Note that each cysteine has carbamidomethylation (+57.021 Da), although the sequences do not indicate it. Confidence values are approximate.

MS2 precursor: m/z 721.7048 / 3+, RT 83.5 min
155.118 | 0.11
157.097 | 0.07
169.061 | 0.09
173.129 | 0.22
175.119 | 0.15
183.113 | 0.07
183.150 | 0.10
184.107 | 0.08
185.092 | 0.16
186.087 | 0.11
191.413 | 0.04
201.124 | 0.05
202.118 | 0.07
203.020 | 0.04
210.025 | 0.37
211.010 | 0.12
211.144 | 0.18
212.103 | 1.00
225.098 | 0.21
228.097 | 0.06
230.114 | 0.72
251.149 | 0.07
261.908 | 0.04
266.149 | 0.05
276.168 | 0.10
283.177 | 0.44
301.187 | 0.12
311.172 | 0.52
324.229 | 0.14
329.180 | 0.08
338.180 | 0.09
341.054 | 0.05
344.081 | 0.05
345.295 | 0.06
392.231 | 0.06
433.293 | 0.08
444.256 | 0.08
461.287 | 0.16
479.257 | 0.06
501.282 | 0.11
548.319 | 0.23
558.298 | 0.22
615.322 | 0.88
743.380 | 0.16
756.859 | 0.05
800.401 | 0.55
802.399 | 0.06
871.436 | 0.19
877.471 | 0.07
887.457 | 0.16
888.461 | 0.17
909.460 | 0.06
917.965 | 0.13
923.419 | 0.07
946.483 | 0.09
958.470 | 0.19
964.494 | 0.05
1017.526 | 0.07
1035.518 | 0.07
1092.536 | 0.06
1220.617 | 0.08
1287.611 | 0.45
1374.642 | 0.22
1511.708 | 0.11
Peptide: GATVPLIHSPTMSAGQGGGPATR
Posterior probability: 0.99
Molecular formula: C91H151N29O30S
Explained intensity: 74%
Bond coverage: 15 of 22
Source protein: Uncharacterized protein (LtaPh_1503300, A0A640KHI2)
Species: Leishmania tarentolae
Labelled peaks: {"157.097": "internal SP-CO", "173.129": "internal TV-CO", "175.119": "y_1", "183.113": "internal TV-H2O", "183.150": "internal PL-CO", "185.092": "internal SP", "186.087": "internal GQ", "201.124": "internal TV", "202.118": "a_3", "211.144": "internal PL", "212.103": "b_3-H2O", "225.098": "internal HS", "230.114": "b_3", "251.149": "internal IH", "276.168": "y_2", "301.187": "a_4", "311.172": "b_4-H2O", "324.229": "internal PLI", "329.180": "b_4", "338.180": "internal IHS", "444.256": "y_4", "461.287": "internal PLIH", "501.282": "y_5", "548.319": "internal PLIHS", "558.298": "y_6", "615.322": "y_7", "743.380": "y_8", "800.401": "y_9", "871.436": "y_10", "909.460": "y_19-NH3^2", "917.965": "y_19^2", "958.470": "y_11", "1287.611": "y_14", "1374.642": "y_15", "1511.708": "y_16"}

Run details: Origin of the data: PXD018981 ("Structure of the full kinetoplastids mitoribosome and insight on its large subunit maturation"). The study's record names Leishmania tarentolae and Trypanosoma cruzi cruzi. Digested with trypsin. The peptides were measured on Q Exactive.